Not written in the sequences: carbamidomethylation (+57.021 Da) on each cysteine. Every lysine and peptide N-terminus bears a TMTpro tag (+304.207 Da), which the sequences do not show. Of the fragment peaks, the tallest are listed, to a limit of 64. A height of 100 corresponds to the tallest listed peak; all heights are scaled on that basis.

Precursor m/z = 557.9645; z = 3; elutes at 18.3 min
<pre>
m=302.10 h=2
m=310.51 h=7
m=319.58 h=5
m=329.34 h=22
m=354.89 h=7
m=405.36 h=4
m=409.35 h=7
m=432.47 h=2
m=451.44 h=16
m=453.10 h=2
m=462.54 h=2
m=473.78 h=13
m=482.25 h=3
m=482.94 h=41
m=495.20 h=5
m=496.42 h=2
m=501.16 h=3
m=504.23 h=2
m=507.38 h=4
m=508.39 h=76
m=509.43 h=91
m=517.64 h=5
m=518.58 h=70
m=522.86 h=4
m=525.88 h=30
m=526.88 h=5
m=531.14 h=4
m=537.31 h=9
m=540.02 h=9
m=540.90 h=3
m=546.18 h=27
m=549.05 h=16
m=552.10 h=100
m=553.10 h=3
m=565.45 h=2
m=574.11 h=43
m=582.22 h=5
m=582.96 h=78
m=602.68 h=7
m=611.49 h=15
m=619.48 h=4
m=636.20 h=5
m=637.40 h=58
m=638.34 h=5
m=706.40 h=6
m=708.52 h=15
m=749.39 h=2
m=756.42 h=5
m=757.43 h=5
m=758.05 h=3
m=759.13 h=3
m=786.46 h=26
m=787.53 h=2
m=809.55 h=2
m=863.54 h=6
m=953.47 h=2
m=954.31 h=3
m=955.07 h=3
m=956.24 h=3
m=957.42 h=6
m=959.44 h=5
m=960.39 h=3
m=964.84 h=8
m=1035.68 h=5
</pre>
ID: SDQNNTAEGK
ID confidence: near certain
Could also be: none
Modified residues: only the fixed ones
Monoisotopic mass: 1670.8721 Da
Error: -0.2 ppm
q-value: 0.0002
Protein match: THUMP domain-containing protein 1 (THUMPD1, Q9NXG2)
Residues: 295-304
Protein's organism: Homo sapiens
Precursor neutral mass: 1670.872 Da
Fragment ions: [(451.44, "y1"), (508.39, "y2"), (637.40, "y3"), (708.52, "y4"), (809.55, "y5"), (405.36, "y5++"), (462.54, "y6++"), (507.38, "b2"), (749.39, "b4"), (863.54, "b5"), (482.94, "b6++"), (1035.68, "b7"), (518.58, "b7++"), (582.96, "b8++"), (611.49, "b9++"), (619.48, "y3-H2O"), (473.78, "b6-H2O++"), (509.43, "b7-H2O++"), (574.11, "b8-H2O++"), (552.10, "precursor-H2O+++"), (638.34, "y3 isotope")]

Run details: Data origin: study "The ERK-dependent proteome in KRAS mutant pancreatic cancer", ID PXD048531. Species: Homo sapiens. Experimental condition: material: cultured cells; health: pancreatic ductal adenocarcinoma (KRAS mutant); extract: total peptides (global proteome); multiplexed conditions: SCH772984 1 uM vs vehicle (DMSO), 1 h and 24 h; fraction: 8. The digest was prepared with trypsin. Acquired on Orbitrap Fusion Lumos with CID. MS2 resolution: low (0.5 m/z tolerance).